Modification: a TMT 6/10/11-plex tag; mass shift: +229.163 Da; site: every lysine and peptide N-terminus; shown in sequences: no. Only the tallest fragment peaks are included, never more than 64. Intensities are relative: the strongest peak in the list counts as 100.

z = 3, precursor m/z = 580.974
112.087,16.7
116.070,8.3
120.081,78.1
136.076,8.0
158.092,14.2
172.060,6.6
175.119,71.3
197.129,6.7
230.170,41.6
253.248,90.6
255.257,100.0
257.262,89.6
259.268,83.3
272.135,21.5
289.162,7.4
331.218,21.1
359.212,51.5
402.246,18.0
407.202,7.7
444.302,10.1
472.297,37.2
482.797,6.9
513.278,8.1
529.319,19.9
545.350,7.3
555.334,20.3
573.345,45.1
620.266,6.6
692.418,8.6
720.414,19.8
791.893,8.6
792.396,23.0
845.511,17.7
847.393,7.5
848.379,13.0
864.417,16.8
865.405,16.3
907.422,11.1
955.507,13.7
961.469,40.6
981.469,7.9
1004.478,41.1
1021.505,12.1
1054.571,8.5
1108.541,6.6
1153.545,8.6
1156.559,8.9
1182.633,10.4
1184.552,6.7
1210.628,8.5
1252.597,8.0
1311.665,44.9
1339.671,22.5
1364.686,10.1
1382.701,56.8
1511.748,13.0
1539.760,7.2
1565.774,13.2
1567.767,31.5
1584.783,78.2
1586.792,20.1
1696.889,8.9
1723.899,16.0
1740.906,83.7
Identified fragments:
1740.906,prec+
120.081,immonium F
175.119,y1+
1382.701,y12+
359.212,b1+
573.345,b3+
230.170,cleaved tag
1004.478,y9-NH3+
472.297,b2+
1339.671,b10+
272.135,y2-NH3+
331.218,a1+
555.334,b3-H2O+
720.414,b4+
402.246,y3+
112.087,immonium R-NH3
158.092,y1-NH3+
1021.505,y9+
907.422,y8-NH3+
444.302,a2+
1364.686,y12-H2O+
692.418,a4+
1252.597,y11-NH3+
289.162,y2+
545.350,a3+
620.266,internal-PGSVQE(na)
Sequence: ELTFPGSVQEINR and a sodium ion in place of a proton (+21.982 Da), position not fixed by the fragments
Confidence: highly likely
Close rivals: none in contention
From protein: Convicilin (cvc, Q9M3X6) | Position in protein: 564-576 | Organism: Pisum sativum | Neutral mass: 1739.900 Da

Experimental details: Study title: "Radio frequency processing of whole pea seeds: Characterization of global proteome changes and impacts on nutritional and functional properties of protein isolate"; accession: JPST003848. The sample originates from Lathyrus oleraceus subsp. oleraceus. For digestion, trypsin was used. MS used: Q Exactive.